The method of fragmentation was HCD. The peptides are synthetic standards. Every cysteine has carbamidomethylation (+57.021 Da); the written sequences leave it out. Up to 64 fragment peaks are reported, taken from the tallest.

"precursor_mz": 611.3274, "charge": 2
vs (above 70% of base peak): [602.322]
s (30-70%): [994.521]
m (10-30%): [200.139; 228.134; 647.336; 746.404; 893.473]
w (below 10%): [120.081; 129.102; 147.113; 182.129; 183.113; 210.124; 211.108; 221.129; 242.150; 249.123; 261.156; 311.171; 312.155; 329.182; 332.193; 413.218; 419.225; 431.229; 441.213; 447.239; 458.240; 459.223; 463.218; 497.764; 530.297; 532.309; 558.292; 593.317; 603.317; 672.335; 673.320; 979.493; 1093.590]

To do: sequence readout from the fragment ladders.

Neutral precursor mass: 1220.640 Da, from m/z 611.3274 at charge 2+.

Here is the y series, read from the C-terminus and starting from water plus a proton (19.018):
y1 147.113: +128.095 = K
y2 261.156: +114.043 = N
y3 332.193: +71.037 = A
y4 419.225: +87.032 = S
y5 532.309: +113.084 = L/I
y6 647.336: +115.027 = D
y7 746.404: +99.068 = V
y8 893.473: +147.069 = F
y9 994.521: +101.048 = T
y10 1093.590: +99.069 = V
The last y ion falls 128.06 short of MH+, which corresponds to Q

b ladder (N-terminus first), start = proton (1.007):
b2 228.134: +227.127 = possibly A + R, or L/I + N, or Q + V (order not shown)
b3 329.182: +101.048 = T

This spectrum was matched to QVTFVDISANK, which has a computed mass of 1220.640 Da. Note that the steps do not separate L from I.

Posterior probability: 0.99
Interpreted peaks: y1 at 147.113, y2 at 261.156, y3 at 332.193, y4 at 419.225, y5 at 532.309, y6 at 647.336, y7 at 746.404, y8 at 893.473, y8^2 at 447.239, y9 at 994.521, y9^2 at 497.764, y10 at 1093.590, b2 at 228.134, b3 at 329.182, y1-H2O at 129.102, b2-H2O at 210.124, b2-NH3 at 211.108, b3-H2O at 311.171, b3-NH3 at 312.155, b4-H2O at 458.240, b4-NH3 at 459.223, b5-NH3 at 558.292, b6-H2O at 672.335, b6-NH3 at 673.320, a2 at 200.139, precursor-H2O^2 at 602.322, internal TF-CO at 221.129, internal TF at 249.123, internal TFVD at 463.218, immonium F at 120.081